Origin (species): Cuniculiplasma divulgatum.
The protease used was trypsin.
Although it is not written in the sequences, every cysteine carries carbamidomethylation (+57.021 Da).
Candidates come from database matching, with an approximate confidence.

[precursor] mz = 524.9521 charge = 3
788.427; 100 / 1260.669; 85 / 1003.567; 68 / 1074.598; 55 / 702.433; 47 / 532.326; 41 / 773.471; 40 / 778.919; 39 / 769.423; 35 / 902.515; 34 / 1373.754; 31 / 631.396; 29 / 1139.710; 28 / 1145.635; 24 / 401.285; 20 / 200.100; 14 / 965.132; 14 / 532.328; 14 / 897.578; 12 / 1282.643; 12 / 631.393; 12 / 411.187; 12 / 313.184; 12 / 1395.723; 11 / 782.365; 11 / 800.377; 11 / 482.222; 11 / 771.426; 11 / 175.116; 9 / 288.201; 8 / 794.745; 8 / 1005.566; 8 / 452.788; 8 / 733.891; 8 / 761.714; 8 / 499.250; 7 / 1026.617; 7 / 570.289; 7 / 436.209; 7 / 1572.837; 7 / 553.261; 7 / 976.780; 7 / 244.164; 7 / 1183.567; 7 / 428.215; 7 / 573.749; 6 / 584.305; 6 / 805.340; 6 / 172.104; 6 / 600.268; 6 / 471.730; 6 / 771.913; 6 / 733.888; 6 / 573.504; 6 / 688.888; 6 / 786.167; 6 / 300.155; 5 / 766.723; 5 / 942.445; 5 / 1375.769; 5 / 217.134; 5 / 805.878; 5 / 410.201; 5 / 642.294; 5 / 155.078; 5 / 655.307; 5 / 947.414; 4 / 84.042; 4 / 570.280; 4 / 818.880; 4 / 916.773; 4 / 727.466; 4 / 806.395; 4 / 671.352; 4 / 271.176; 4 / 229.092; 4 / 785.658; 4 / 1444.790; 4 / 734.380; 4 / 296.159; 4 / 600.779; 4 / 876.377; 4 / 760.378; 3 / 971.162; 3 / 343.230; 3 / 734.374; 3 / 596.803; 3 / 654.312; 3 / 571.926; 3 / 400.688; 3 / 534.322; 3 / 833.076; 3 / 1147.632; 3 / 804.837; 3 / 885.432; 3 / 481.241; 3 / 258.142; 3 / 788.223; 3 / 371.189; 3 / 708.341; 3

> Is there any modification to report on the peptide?
None to report.

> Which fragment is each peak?
175.116 -> y1; 288.201 -> y2; 401.285 -> y3; 532.328 -> y4; 631.396 -> y5; 702.433 -> y6; 773.471 -> y7; 902.515 -> y8; 1003.567 -> y9; 1074.598 -> y10; 1145.635 -> y11; 1260.669 -> y12; 1373.754 -> y13; 1444.790 -> y14; 200.100 -> b2; 313.184 -> b3; 428.215 -> b4; 499.250 -> b5; 570.289 -> b6; 800.377 -> b8; 942.445 -> b10; 271.176 -> y2-NH3; 296.159 -> b3-NH3; 410.201 -> b4-H2O; 411.187 -> b4-NH3; 481.241 -> b5-H2O; 482.222 -> b5-NH3; 553.261 -> b6-NH3; 654.312 -> b7-NH3; 782.365 -> b8-H2O; 1572.837 -> precursor; 300.155 -> int AID

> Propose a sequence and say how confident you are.
QAIDAATEAAVMILR
Confidence in the match: 99%

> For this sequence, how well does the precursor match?
The m/z calculates to 524.9520, so the error is +0.2 ppm.